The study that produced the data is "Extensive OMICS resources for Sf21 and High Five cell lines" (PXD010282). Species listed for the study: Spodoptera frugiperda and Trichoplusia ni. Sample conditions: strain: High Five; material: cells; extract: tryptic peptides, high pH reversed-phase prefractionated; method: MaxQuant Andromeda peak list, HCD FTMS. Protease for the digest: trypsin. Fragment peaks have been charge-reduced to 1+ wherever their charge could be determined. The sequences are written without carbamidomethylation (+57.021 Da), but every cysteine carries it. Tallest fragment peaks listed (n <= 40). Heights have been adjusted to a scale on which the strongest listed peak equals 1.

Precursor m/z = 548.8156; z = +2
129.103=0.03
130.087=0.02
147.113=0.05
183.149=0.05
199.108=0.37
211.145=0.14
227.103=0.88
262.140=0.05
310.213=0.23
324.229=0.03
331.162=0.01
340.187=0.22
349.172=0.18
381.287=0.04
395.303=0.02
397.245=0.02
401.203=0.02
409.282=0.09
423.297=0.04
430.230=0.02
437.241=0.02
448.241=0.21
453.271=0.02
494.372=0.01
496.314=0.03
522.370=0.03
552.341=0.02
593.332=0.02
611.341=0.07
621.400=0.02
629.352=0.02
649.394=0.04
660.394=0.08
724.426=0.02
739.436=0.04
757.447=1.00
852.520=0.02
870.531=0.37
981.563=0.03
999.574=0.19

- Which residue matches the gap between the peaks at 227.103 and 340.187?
  Peak-to-peak difference 113.084; matches leucine or isoleucine (L/I), residue mass 113.084.

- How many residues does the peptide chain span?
  Length: 10 residues.

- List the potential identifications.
  1. PELPLVVSDK, probability 99%

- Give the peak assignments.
  y1-18 = 129.103, y1-17 = 130.087, y1 = 147.113, int. LP-28 = 183.149, a2 = 199.108, int. LP = 211.145, b2 = 227.103, y2 = 262.140, int. PLV = 310.213, int. LPL = 324.229, y3-18 = 331.162, b3 = 340.187, y3 = 349.172, int. VVSD = 401.203, int. PLVV = 409.282, int. LPLV = 423.297, y4-18 = 430.230, b4 = 437.241, y4 = 448.241, int. ELPL = 453.271, int. PLVVS = 496.314, int. PLVVSD = 611.341, a6 = 621.400, b6 = 649.394, y6 = 660.394, y7-18 = 739.436, y7 = 757.447, y8-18 = 852.520, y8 = 870.531, y9-18 = 981.563, y9 = 999.574